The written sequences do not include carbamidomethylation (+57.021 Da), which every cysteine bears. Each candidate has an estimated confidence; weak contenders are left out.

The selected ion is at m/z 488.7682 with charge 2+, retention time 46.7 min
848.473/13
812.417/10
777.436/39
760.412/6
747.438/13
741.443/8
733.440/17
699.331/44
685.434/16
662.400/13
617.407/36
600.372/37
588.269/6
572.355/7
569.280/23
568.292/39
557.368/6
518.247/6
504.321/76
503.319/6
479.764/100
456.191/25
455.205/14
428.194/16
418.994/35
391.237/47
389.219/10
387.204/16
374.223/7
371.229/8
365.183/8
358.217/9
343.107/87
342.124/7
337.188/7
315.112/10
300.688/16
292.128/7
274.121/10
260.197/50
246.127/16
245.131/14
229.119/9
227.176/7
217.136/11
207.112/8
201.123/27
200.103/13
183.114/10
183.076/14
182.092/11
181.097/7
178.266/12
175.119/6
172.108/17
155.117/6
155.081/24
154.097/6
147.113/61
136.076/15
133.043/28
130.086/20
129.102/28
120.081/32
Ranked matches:
1. QACILMIK - 99%
Molecular formula: C42H77N11O11S2
Share of listed intensity explained: 69%
Bonds covered: 7 of 7
Protein: Myosin-11 (Myh11, O08638)
Order taken from the database: none
Interpreted peaks: 147.113: y1, 260.197: y2, 391.237: y3, 504.321: y4, 617.407: y5, 777.436: y6, 389.219: y6(2+), 848.473: y7, 200.103: b2, 129.102: y1-H2O, 130.086: y1-NH3, 760.412: y6-NH3, 182.092: b2-H2O, 183.076: b2-NH3, 342.124: b3-H2O, 343.107: b3-NH3, 455.205: b4-H2O, 456.191: b4-NH3, 568.292: b5-H2O, 569.280: b5-NH3, 699.331: b6-H2O, 812.417: b7-H2O, 172.108: a2, 479.764: parent-H2O(2+), 217.136: int(LM-CO), 227.176: int(IL), 245.131: int(LM), 246.127: int(CI-CO), 274.121: int(CI), 358.217: int(ILM), 387.204: int(CIL), 518.247: int(CILM), 133.043: imm(C(cam))

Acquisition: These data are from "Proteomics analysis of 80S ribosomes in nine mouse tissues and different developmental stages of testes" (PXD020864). Sample source (organism): Mus musculus. Sample details: material: testis; time: adult; extract: 80S ribosome (monosome) proteins. Digestion of the proteins employed trypsin. Setup: Orbitrap Fusion Lumos, HCD.